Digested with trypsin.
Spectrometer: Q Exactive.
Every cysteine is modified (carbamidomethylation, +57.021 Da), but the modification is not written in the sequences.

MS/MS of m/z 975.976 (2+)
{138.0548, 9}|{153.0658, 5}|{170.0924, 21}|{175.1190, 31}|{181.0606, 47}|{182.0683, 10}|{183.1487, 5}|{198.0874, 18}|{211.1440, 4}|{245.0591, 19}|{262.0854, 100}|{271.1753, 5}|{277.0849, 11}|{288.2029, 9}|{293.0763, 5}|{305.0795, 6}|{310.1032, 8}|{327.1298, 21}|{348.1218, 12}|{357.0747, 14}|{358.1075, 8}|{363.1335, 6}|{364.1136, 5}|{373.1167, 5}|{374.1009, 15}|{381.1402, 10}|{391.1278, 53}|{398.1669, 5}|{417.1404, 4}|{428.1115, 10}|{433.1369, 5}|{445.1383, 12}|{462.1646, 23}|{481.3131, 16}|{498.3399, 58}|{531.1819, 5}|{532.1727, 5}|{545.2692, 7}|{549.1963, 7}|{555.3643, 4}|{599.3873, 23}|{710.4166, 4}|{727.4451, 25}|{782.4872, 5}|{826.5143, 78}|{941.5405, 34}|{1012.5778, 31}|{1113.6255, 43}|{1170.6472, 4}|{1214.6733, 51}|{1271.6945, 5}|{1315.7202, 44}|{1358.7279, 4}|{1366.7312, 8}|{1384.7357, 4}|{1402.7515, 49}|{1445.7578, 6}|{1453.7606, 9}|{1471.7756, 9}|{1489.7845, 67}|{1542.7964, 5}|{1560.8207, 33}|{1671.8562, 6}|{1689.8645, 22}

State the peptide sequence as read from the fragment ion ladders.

The precursor's neutral mass is 1949.937 Da, given m/z 975.976 and charge 2+.

y ladder, starting at 19.018 for water plus a proton, read from the C-terminus:
y1 175.1190: +156.1012 = R
y2 288.2029: +113.0839 = L/I
y4 498.3399: +210.1370 = possibly L/I + P (order not shown)
y5 599.3873: +101.0474 = T
y6 727.4451: +128.0578 = Q
y7 826.5143: +99.0692 = V
y8 941.5405: +115.0262 = D
y9 1012.5778: +71.0373 = A
y10 1113.6255: +101.0477 = T
y11 1214.6733: +101.0478 = T
y12 1315.7202: +101.0469 = T
y13 1402.7515: +87.0313 = S
y14 1489.7845: +87.0330 = S
y15 1560.8207: +71.0362 = A
y16 1689.8645: +129.0438 = E
Remainder from the last y ion to MH+: 261.08 = possibly C(+57.02) + T, or M(+15.99) + N (order not shown)

The b ions, taken from the N-terminus, build up from a proton (1.007):
b2 262.0854: +261.0781 = possibly C(+57.02) + T, or M(+15.99) + N (order not shown)
b3 391.1278: +129.0424 = E
b4 462.1646: +71.0368 = A
b5 549.1963: +87.0317 = S

So far the sequence reads {261.0781}EASSTTTADVQT{210.1370}LR, with masses in place of the unread parts. Any L could be I.

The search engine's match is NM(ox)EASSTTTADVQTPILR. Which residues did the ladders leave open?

NM(ox) accounts for the 261.0781 gap (calc. 261.078).
PI accounts for the 210.1370 gap (calc. 210.137).
Calculated mass 1949.936 Da; observed 1949.937 Da.

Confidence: confident, 99%
Fragment annotation:
m/z 175.1190: y1
m/z 288.2029: y2
m/z 498.3399: y4
m/z 599.3873: y5
m/z 727.4451: y6
m/z 826.5143: y7
m/z 941.5405: y8
m/z 1012.5778: y9
m/z 1113.6255: y10
m/z 1214.6733: y11
m/z 1315.7202: y12
m/z 1402.7515: y13
m/z 1489.7845: y14
m/z 1560.8207: y15
m/z 1689.8645: y16
m/z 262.0854: b2
m/z 391.1278: b3
m/z 462.1646: b4
m/z 549.1963: b5
m/z 271.1753: y2-NH3
m/z 481.3131: y4-NH3
m/z 710.4166: y6-NH3
m/z 1384.7357: y13-H2O
m/z 1471.7756: y14-H2O
m/z 1671.8562: y16-H2O
m/z 198.0874: b2-CH4SO
m/z 245.0591: b2-NH3
m/z 327.1298: b3-CH4SO
m/z 373.1167: b3-H2O
m/z 374.1009: b3-NH3
m/z 398.1669: b4-CH4SO
m/z 445.1383: b4-NH3
m/z 531.1819: b5-H2O
m/z 532.1727: b5-NH3
m/z 363.1335: a3
m/z 183.1487: PI-CO internal
m/z 211.1440: PI internal
m/z 277.0849: M(ox)E internal
m/z 348.1218: M(ox)EA internal